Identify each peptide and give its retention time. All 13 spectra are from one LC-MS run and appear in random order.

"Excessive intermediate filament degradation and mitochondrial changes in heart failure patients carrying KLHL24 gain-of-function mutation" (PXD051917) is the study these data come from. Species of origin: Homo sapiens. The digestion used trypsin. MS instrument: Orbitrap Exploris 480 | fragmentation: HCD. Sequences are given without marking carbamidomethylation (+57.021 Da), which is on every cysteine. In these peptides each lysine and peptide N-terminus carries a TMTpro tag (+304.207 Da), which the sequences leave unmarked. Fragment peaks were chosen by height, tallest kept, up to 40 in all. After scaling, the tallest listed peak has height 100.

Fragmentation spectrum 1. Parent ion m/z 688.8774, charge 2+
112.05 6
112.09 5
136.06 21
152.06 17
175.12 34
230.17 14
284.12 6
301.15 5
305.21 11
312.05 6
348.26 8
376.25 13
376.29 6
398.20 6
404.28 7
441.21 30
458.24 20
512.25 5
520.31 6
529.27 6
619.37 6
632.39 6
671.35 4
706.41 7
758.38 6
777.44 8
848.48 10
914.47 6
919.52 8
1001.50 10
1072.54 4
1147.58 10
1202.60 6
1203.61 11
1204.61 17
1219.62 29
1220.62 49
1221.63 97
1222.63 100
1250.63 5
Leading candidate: ASGVSAAAPGER
Confidence: 99%
Annotated peaks:
m/z 112.09: Imm-R-NH3
m/z 175.12: y(1)
m/z 284.12: int. PGE
m/z 301.15: int. SAAA
m/z 305.21: cleaved tag
m/z 348.26: a(1)
m/z 376.25: b(1)
m/z 441.21: y(4)-NH3
m/z 458.24: y(4)
m/z 512.25: y(5)-NH3
m/z 520.31: b(3)
m/z 529.27: y(5)
m/z 619.37: b(4)
m/z 671.35: y(7)
m/z 706.41: b(5)
m/z 758.38: y(8)
m/z 777.44: b(6)
m/z 848.48: b(7)
m/z 914.47: y(10)
m/z 919.52: b(8)
m/z 1001.50: y(11)
RT (min): 53.4

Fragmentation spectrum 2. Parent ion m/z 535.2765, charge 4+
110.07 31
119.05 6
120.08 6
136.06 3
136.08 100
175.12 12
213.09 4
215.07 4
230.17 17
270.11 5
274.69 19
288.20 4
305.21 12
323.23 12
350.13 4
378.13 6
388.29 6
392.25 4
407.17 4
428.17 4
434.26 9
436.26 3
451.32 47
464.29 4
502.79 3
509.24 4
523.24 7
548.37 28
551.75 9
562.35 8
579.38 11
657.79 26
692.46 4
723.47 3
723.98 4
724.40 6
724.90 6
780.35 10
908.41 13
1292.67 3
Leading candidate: EACDQHGPDLYPK
Confidence: 99%
Annotated peaks:
m/z 110.07: Imm-H
m/z 136.08: Imm-Y
m/z 213.09: int. PD
m/z 270.11: int. GPD
m/z 274.69: y(2)++
m/z 305.21: cleaved tag
m/z 407.17: int. HGPD
m/z 434.26: b(1)
m/z 451.32: y(1)
m/z 523.24: b(6)++
m/z 548.37: y(2)
m/z 551.75: b(7)++
m/z 657.79: b(9)++
m/z 780.35: b(4)
m/z 908.41: b(5)
RT (min): 72.8

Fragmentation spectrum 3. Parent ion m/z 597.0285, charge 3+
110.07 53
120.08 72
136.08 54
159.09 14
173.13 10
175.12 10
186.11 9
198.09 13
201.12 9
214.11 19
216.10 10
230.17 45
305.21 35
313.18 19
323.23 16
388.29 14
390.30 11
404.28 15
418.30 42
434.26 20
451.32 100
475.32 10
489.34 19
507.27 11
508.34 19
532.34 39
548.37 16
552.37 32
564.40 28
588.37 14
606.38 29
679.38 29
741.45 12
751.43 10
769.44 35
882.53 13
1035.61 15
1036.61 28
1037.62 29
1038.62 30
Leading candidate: LTSYLQSQLK
Confidence: 99%
Annotated peaks:
m/z 136.08: Imm-Y
m/z 305.21: cleaved tag
m/z 390.30: a(1)
m/z 418.30: b(1)
m/z 451.32: y(1)
m/z 564.40: y(2)
m/z 588.37: b(3)-H2O
m/z 606.38: b(3)
m/z 741.45: a(4)
m/z 751.43: b(4)-H2O
m/z 769.44: b(4)
m/z 882.53: b(5)
RT (min): 107.4

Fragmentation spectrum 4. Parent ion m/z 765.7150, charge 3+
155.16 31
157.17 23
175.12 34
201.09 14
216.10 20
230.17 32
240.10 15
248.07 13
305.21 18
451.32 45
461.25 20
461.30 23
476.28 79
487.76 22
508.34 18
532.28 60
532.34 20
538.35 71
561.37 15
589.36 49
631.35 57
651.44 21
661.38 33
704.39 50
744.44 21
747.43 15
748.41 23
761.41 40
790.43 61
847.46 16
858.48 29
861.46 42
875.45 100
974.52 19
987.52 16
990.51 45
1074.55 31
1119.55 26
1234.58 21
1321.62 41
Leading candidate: GNIDGNVSCSENLVANTAR
Confidence: 99%
Annotated peaks:
m/z 175.12: y(1)
m/z 216.10: int. NT
m/z 248.07: int. SC
m/z 305.21: cleaved tag
m/z 461.25: y(4)
m/z 476.28: b(2)
m/z 532.28: y(5)
m/z 561.37: a(3)
m/z 589.36: b(3)
m/z 631.35: y(6)
m/z 704.39: b(4)
m/z 744.44: y(7)
m/z 761.41: b(5)
m/z 847.46: a(6)
m/z 858.48: y(8)
m/z 875.45: b(6)
m/z 974.52: b(7)
m/z 987.52: y(9)
m/z 1074.55: y(10)
m/z 1234.58: y(11)
m/z 1321.62: y(12)
RT (min): 80.5

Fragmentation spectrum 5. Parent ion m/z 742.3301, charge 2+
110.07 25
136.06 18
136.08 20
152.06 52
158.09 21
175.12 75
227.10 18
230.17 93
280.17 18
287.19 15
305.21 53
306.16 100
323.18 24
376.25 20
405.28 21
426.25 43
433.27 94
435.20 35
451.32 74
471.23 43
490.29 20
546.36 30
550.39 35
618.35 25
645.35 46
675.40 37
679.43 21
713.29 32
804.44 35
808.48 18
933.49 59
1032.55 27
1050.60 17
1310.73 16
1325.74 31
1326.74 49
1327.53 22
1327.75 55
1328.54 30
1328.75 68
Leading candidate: MYGDYDEMR
Confidence: 98%
Annotated peaks:
m/z 136.08: Imm-Y
m/z 158.09: y(1)-NH3
m/z 175.12: y(1)
m/z 305.21: cleaved tag
m/z 306.16: y(2)
m/z 435.20: y(3)
m/z 713.29: y(5)
Another precursor seems to contribute: QLEEEVK (2+, m/z 741.94): y(1) 451.32, b(2) 546.36, y(2) 550.39, b(3) 675.40, y(3) 679.43, b(4) 804.44, y(4) 808.48, b(5) 933.49, b(6) 1032.55, y(6) 1050.60
RT (min): 76.1

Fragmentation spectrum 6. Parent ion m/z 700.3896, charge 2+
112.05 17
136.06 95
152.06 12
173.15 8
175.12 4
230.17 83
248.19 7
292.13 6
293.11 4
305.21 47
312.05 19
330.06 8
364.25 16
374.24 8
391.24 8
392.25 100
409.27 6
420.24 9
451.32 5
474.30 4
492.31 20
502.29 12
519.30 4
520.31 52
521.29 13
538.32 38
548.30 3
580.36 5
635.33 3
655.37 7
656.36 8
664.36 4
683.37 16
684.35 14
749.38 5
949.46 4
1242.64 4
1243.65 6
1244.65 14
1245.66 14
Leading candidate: DQSNAEK
Confidence: 99%
Annotated peaks:
m/z 305.21: cleaved tag
m/z 392.25: a(1)
m/z 420.24: b(1)
m/z 451.32: y(1)
m/z 520.31: a(2)
m/z 548.30: b(2)
m/z 580.36: y(2)
m/z 635.33: b(3)
m/z 749.38: b(4)
m/z 949.46: b(6)
RT (min): 46.0

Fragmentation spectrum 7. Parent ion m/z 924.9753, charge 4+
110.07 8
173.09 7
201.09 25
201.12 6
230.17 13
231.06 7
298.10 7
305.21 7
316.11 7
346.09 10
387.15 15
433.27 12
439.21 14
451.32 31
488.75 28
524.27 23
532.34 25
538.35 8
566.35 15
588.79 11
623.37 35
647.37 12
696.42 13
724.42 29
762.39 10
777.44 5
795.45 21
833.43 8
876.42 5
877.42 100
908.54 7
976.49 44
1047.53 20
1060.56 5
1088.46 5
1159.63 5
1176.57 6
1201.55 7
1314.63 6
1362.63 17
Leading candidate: GAVDDDVAEADIISTVEFNHSGELLATGDK
Confidence: 99%
Annotated peaks:
m/z 110.07: Imm-H
m/z 173.09: int. AT
m/z 201.09: int. AE
m/z 201.12: int. IS
m/z 231.06: int. DD
m/z 298.10: int. EAD-H2O
m/z 305.21: cleaved tag
m/z 316.11: int. EAD
m/z 346.09: int. DDD
m/z 387.15: int. AEAD
m/z 433.27: b(2)
m/z 451.32: y(1)
m/z 532.34: b(3)
m/z 566.35: y(2)
m/z 623.37: y(3)
m/z 647.37: b(4)
m/z 724.42: y(4)
m/z 762.39: b(5)
m/z 777.44: y(5)-H2O
m/z 795.45: y(5)
m/z 877.42: b(6)
m/z 908.54: y(6)
m/z 976.49: b(7)
m/z 1047.53: b(8)
m/z 1176.57: b(9)
m/z 1362.63: b(11)
RT (min): 122.0

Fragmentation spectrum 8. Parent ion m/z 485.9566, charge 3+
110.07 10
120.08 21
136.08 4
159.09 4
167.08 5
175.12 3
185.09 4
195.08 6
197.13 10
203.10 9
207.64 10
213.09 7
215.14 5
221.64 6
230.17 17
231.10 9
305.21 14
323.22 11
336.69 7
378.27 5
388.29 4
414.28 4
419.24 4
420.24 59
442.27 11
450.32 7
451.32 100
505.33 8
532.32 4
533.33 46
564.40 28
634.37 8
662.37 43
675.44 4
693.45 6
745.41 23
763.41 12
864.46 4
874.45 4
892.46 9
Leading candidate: DLETEIK
Confidence: 90%
Lower-ranked matches: DLETELK - 10%
Annotated peaks, assuming the first:
m/z 203.10: int. ET-CO
m/z 213.09: int. ET-H2O
m/z 231.10: int. ET
m/z 305.21: cleaved tag
m/z 420.24: b(1)
m/z 451.32: y(1)
m/z 505.33: a(2)
m/z 533.33: b(2)
m/z 564.40: y(2)
m/z 634.37: a(3)
m/z 662.37: b(3)
m/z 675.44: y(3)-H2O
m/z 693.45: y(3)
m/z 745.41: b(4)-H2O
m/z 763.41: b(4)
m/z 864.46: a(5)
m/z 874.45: b(5)-H2O
m/z 892.46: b(5)
RT (min): 83.7

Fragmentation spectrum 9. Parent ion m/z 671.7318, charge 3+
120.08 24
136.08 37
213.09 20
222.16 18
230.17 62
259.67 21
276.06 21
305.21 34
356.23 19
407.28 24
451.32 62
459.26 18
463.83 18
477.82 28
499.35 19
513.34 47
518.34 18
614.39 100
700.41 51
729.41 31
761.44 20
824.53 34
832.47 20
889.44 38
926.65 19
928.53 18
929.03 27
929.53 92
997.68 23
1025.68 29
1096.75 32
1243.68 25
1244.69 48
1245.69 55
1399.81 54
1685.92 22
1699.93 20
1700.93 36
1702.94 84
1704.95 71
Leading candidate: GRLPLLAVCDYK
Confidence: 99%
Annotated peaks:
m/z 136.08: Imm-Y
m/z 259.67: b(2)++
m/z 305.21: cleaved tag
m/z 356.23: b(4)-NH3++
m/z 451.32: y(1)
m/z 477.82: b(6)++
m/z 513.34: b(7)++
m/z 518.34: b(2)
m/z 614.39: y(2)
m/z 700.41: b(10)++
m/z 729.41: y(3)
m/z 824.53: b(5)-NH3
m/z 889.44: y(4)
m/z 997.68: a(7)
m/z 1025.68: b(7)
m/z 1399.81: b(10)
RT (min): 103.5

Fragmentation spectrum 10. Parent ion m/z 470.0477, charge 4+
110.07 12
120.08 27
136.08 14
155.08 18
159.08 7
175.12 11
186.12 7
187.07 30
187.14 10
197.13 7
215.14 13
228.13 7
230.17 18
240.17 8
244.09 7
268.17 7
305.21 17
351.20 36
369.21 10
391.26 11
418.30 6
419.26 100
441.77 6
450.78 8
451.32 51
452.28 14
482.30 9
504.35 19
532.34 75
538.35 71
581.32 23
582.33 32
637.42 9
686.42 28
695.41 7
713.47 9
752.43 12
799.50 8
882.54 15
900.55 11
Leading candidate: NIPGITLLNVSK
Confidence: 99%
Annotated peaks:
m/z 155.08: int. PG
m/z 187.14: int. IT-CO
m/z 197.13: int. IT-H2O
m/z 215.14: int. IT
m/z 228.13: int. LN
m/z 268.17: int. IPG
m/z 305.21: cleaved tag
m/z 369.21: int. PGIT
m/z 391.26: a(1)
m/z 419.26: b(1)
m/z 451.32: y(1)
m/z 482.30: int. PGITL
m/z 504.35: a(2)
m/z 532.34: b(2)
m/z 538.35: y(2)
m/z 637.42: y(3)
m/z 686.42: b(4)
m/z 799.50: b(5)
m/z 882.54: b(6)-H2O
m/z 900.55: b(6)
RT (min): 118.4

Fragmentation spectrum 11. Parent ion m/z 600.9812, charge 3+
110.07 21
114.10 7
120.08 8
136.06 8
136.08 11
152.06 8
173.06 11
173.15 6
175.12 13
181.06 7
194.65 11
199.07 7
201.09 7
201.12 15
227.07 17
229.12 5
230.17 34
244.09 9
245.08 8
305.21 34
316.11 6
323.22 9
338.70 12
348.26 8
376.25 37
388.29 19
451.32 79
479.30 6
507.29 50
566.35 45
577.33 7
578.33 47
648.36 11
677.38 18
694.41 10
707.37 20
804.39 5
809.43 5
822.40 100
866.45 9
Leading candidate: AMAEDLGDQDK
Confidence: 99%
Annotated peaks:
m/z 173.06: int. GD
m/z 201.09: int. AE
m/z 201.12: int. DL-CO
m/z 227.07: int. ED-H2O
m/z 229.12: int. DL
m/z 244.09: int. DQ
m/z 245.08: int. ED
m/z 305.21: cleaved tag
m/z 316.11: int. AED
m/z 338.70: y(3)-H2O++
m/z 348.26: a(1)
m/z 376.25: b(1)
m/z 451.32: y(1)
m/z 479.30: a(2)
m/z 507.29: b(2)
m/z 566.35: y(2)
m/z 578.33: b(3)
m/z 677.38: y(3)-NH3
m/z 694.41: y(3)
m/z 707.37: b(4)
m/z 804.39: b(5)-H2O
m/z 809.43: y(4)
m/z 822.40: b(5)
m/z 866.45: y(5)
RT (min): 77.7

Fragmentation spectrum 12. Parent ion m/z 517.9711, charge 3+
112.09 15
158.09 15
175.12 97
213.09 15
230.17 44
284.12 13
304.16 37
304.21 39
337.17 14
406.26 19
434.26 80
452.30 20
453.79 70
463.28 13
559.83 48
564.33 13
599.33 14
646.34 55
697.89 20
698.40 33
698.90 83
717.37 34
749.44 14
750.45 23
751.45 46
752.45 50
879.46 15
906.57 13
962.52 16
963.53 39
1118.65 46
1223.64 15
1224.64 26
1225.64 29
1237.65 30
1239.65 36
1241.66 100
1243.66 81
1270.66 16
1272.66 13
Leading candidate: EPDAVEKR
Confidence: 98%
Annotated peaks:
m/z 112.09: Imm-R-NH3
m/z 158.09: y(1)-NH3
m/z 175.12: y(1)
m/z 284.12: int. PDA
m/z 304.21: y(2)++
m/z 406.26: a(1)
m/z 434.26: b(1)
m/z 453.79: y(5)++
m/z 559.83: y(7)++
m/z 646.34: b(3)
m/z 717.37: b(4)
m/z 906.57: y(5)
m/z 1118.65: y(7)
RT (min): 56.5

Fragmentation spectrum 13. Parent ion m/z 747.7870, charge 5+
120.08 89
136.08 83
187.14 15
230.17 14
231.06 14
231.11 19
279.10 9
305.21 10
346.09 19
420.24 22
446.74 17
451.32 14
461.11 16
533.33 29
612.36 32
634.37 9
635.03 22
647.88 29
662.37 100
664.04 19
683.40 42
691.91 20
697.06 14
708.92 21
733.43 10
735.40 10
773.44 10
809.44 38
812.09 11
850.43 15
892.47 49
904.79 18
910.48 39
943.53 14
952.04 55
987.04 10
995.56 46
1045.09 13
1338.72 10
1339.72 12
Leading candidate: DLEFTIYDDDDVSPFLEGLEERPQRK
Confidence: 99%
Annotated peaks:
m/z 120.08: Imm-F
m/z 136.08: Imm-Y
m/z 231.06: int. DD
m/z 279.10: int. YD
m/z 305.21: cleaved tag
m/z 346.09: int. DDD
m/z 420.24: b(1)
m/z 451.32: y(1)
m/z 461.11: int. DDDD
m/z 533.33: b(2)
m/z 634.37: a(3)
m/z 635.03: y(13)+++
m/z 662.37: b(3)
m/z 664.04: y(14)+++
m/z 697.06: y(15)+++
m/z 708.92: y(9)++
m/z 735.40: y(16)+++
m/z 773.44: y(10)++
m/z 809.44: b(4)
m/z 812.09: y(18)+++
m/z 850.43: y(19)+++
m/z 892.47: b(5)-H2O
m/z 904.79: y(20)+++
m/z 910.48: b(5)
m/z 943.53: y(13)-NH3++
m/z 952.04: y(13)++
m/z 987.04: y(14)-NH3++
m/z 995.56: y(14)++
m/z 1045.09: y(15)++
RT (min): 123.8